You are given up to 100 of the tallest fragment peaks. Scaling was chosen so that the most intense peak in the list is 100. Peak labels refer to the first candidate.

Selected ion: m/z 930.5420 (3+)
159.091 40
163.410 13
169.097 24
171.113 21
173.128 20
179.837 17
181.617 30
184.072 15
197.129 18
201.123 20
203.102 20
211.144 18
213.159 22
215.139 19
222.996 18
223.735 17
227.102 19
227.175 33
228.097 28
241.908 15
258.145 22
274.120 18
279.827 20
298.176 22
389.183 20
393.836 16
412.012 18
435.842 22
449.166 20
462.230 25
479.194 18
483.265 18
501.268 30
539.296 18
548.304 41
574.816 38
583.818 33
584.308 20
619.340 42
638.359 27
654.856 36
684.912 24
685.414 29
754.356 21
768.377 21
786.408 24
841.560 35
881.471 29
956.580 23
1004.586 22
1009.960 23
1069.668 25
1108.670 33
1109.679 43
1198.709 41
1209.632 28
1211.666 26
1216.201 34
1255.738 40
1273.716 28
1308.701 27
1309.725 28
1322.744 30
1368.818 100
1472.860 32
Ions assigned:
- y7+, 841.560
- y8+, 956.580
- y9+, 1069.668
- y10+, 1198.709
- y12+, 1368.818
- y12++, 684.912
- b7+, 768.377
- b8+, 881.471
- b10++, 548.304
- b11++, 583.818
- b12++, 619.340
- b13+, 1308.701
- b13++, 654.856
- b10-H2O++, 539.296
- b11-H2O++, 574.816
- y12++ isotope, 685.414
Best candidate: SPPC(cam)RAVLLTAAALGLELDLRLVNVK
Posterior probability: 0.90
Modified residues: carbamidomethylation on C4 | Chemical formula: C124H217N35O35S | Source protein: Glutathione S transferase E11, isoform A (GstE11, Q7JVZ8) | Position in protein: 13-38 | Observed mass: 2788.604 Da | Residues whose order the peaks leave open: S1-V7, L9-T10, G15-L16, L20-K26

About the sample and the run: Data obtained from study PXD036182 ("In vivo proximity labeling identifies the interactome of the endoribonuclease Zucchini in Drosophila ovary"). Sample organism: Drosophila melanogaster. Experimental condition: material: ovary; genotype: transgenic Zucchini-TurboID; treatment: bait: Zucchini-TurboID; extract: streptavidin-enriched biotinylated peptides. Proteins were cut into peptides with trypsin. For these measurements the instrument was Orbitrap Eclipse and fragmentation was done by HCD.